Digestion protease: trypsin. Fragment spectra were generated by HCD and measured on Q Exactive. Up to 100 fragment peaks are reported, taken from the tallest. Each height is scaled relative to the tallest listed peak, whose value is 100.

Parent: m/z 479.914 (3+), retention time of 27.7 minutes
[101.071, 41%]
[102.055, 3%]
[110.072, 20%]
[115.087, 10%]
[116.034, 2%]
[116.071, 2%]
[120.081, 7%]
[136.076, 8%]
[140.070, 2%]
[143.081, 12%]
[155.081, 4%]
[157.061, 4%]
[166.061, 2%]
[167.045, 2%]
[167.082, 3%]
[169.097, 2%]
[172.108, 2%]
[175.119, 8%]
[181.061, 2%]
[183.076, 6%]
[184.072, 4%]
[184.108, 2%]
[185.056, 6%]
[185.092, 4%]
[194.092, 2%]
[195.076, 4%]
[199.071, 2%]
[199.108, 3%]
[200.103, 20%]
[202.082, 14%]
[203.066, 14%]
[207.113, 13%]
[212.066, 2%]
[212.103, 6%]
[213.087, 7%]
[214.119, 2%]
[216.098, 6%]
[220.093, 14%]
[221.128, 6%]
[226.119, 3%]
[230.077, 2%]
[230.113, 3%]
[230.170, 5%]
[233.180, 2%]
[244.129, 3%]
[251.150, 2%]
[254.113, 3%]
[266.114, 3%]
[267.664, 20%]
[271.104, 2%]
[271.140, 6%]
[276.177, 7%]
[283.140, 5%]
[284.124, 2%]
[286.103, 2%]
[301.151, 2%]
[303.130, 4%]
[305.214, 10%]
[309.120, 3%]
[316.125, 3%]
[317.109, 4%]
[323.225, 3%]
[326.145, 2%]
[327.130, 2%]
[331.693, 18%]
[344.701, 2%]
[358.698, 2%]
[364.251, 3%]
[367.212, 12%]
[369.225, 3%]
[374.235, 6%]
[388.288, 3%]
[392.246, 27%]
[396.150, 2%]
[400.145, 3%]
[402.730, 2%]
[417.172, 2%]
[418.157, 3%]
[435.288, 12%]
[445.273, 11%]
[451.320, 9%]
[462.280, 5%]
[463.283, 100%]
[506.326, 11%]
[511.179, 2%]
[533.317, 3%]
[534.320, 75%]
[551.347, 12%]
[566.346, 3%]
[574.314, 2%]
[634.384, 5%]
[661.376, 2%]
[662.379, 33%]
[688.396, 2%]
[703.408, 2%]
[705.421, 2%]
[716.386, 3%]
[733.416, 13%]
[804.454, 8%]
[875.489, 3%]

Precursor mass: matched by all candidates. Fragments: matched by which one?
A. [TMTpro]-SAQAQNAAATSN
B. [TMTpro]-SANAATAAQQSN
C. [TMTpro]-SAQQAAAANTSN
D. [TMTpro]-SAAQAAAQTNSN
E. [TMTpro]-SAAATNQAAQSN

Choice D ([TMTpro]-SAAQAAAQTNSN). For the b and y ions, the match counts are 4 for A, 3 for B, 3 for C, 8 for D and 4 for E.

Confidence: very high
What each peak is: 220.093 y2 +SN, 392.246 b1 +[TMTpro]-S, 463.283 b2 +A, 534.320 b3 +A, 662.379 b4 +Q, 733.416 b5 +A, 804.454 b6 +A, 875.489 b7 +A, 116.034 y1-NH3, 202.082 y2-H2O, 203.066 y2-NH3, 316.125 y3-H2O, 317.109 y3-NH3, 417.172 y4-H2O, 418.157 y4-NH3, 445.273 b2-H2O, 716.386 b5-NH3, 364.251 a1, 435.288 a2, 506.326 a3, 634.384 a4, 705.421 a5, 115.087 int AA-CO, 143.081 int AA, 172.108 int AQ-CO, 200.103 int AQ, 212.103 int QT-H2O, 214.119 int AAA, 216.098 int TN, 230.113 int QT, 271.140 int AAQ, 283.140 int AQT-H2O, 301.151 int AQT, 303.130 int TNS, 101.071 Q immonium, 305.214 intact tag